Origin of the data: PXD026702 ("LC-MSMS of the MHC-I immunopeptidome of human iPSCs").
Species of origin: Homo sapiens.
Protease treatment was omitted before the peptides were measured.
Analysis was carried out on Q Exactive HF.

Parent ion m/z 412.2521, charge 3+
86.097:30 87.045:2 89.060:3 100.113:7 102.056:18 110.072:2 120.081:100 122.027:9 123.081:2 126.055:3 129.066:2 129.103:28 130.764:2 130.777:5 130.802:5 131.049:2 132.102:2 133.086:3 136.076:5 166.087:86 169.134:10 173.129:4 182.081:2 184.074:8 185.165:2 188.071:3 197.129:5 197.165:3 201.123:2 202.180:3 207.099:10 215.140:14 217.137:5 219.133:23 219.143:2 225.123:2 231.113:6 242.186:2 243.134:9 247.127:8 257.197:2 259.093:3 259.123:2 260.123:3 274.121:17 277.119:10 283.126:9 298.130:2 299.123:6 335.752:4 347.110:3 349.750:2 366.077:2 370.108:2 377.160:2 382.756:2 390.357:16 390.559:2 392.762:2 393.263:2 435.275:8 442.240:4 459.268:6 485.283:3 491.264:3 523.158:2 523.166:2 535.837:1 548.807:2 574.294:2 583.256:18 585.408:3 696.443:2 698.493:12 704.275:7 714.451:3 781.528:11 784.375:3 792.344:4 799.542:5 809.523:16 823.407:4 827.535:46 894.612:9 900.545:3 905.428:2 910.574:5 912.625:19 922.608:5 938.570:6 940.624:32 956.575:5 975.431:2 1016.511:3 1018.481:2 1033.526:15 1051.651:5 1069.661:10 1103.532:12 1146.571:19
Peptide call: KKKTVIEIEF (confidence 0.99)
Molecular formula: C58H99N13O16
Monoisotopic mass: 1233.7333 Da
Error: +1.0 ppm
Explained intensity: 54%
Bond coverage: 6 of 9
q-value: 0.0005
Organism: Homo sapiens
Peak identities: y1 at 166.087, b2 at 257.197, b2²⁺ at 129.103, b5 at 585.408, b6 at 698.493, b6²⁺ at 349.750, b7 at 827.535, b8 at 940.624, b9 at 1069.661, y2-H2O at 277.119, b7-H2O at 809.523, b8-H2O at 922.608, b9-H2O at 1051.651, a7 at 799.542, a8 at 912.625, int(TV-CO) at 173.129, int(TV) at 201.123, int(IE-CO) at 215.140, int(IE-H2O) at 225.123, int(IE) at 243.134, immonium L/I at 86.097, immonium E at 102.056, immonium F at 120.081